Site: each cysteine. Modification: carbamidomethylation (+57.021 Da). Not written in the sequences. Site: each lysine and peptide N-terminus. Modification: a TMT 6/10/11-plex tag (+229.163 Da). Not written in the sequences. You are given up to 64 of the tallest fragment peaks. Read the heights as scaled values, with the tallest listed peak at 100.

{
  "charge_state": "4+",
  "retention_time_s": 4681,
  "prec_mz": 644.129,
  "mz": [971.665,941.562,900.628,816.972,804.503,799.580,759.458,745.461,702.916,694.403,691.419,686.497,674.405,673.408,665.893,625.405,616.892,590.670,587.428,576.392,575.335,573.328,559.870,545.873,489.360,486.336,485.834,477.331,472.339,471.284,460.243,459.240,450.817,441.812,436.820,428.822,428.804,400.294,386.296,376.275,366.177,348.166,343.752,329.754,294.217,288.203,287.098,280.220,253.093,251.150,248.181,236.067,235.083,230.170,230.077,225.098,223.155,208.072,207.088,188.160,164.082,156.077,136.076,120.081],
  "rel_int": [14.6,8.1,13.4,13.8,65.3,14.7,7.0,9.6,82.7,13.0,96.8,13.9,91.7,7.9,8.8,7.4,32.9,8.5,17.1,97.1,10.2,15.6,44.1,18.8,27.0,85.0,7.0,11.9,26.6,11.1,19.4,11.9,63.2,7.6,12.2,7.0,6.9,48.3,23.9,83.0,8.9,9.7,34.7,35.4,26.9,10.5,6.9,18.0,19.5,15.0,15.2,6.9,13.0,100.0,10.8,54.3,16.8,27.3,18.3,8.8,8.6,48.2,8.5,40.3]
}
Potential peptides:
1. KVITAFNDGLN(+0.98)HLDSLK - 0.98
Mods: deamidation on N11; Monoisotopic mass: 2572.4833 Da; Matched intensity: 77%; Bond coverage: 16 of 16; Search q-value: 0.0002; Observed mass: 2572.487 Da
Fragment matches: 230.170 -> cleaved tag, 576.392 -> y3, 691.419 -> y4, 674.405 -> b8^2, 486.336 -> b5^2, 376.275 -> y1, 702.916 -> b9^2, 804.503 -> y5, 450.817 -> b4^2, 225.098 -> N(+0.98)H-CO internal, 400.294 -> b3^2, 559.870 -> b6^2, 120.081 -> Imm-F, 343.752 -> b2^2, 616.892 -> b7^2, 489.360 -> y2, 294.217 -> b1^2, 253.093 -> N(+0.98)H internal, 587.428 -> b1, 223.155 -> HL-CO internal, 251.150 -> HL internal, 799.580 -> b3, 971.665 -> b5, 686.497 -> b2, 816.972 -> b11^2, 900.628 -> b4, 694.403 -> b9-NH3^2, 477.331 -> b5-H2O^2, 471.284 -> y6^2, 230.077 -> ND internal, 366.177 -> LN(+0.98)H internal, 665.893 -> b8-NH3^2, 590.670 -> b12^3, 941.562 -> y6, 673.408 -> y4-H2O, 441.812 -> b4-H2O^2, 759.458 -> b10^2, 287.098 -> NDG internal

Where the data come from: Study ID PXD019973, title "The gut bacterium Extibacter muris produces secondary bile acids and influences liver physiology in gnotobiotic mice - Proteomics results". The sample comes from Mus musculus. Experimental condition: material: liver. Enzyme: trypsin. The mass spectrometer was Q Exactive HF.